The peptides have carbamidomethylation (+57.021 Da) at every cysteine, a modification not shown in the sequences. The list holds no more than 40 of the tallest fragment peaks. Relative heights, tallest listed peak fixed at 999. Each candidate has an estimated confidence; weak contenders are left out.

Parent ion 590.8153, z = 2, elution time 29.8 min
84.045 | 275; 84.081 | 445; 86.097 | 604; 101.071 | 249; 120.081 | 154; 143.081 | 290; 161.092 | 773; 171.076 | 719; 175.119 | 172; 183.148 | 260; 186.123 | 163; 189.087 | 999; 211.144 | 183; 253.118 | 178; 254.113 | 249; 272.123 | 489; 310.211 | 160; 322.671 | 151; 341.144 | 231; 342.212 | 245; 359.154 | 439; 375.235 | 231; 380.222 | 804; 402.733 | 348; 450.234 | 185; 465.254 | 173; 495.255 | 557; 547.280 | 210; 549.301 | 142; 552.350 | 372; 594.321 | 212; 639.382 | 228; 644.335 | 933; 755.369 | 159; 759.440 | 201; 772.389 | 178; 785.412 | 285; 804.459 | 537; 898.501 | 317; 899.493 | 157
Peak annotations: 84.081 is imm K-NH3, 86.097 is imm L/I, 120.081 is imm F, 161.092 is a_2, 171.076 is b_2-H2O, 183.148 is internal-PI-CO, 189.087 is b_2, 211.144 is internal-PI, 272.123 is b_3-H2O, 310.211 is internal-PIV, 359.154 is b_4-H2O, 402.733 is y_7++, 495.255 is y_4, 594.321 is y_5, 804.459 is y_7
Peptide: TSTSPIVKSFN (prob. 85%)
Modified residues: none
Chemical formula: C52H85N13O18
Calculated monoisotopic mass: 1179.6136 Da
Precursor mass error: +2.1 ppm
Matched intensity: 50%
Backbone bonds with an ion: 4 of 10
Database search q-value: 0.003
Measured neutral mass: 1179.616 Da
Cleavage: one end was not made by the enzyme
Residues the ladder does not order: T1-S2, T3-S4, P5-I6, K8-N11

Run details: Protein cleavage by trypsin. MS/MS on Q Exactive, fragmentation by HCD.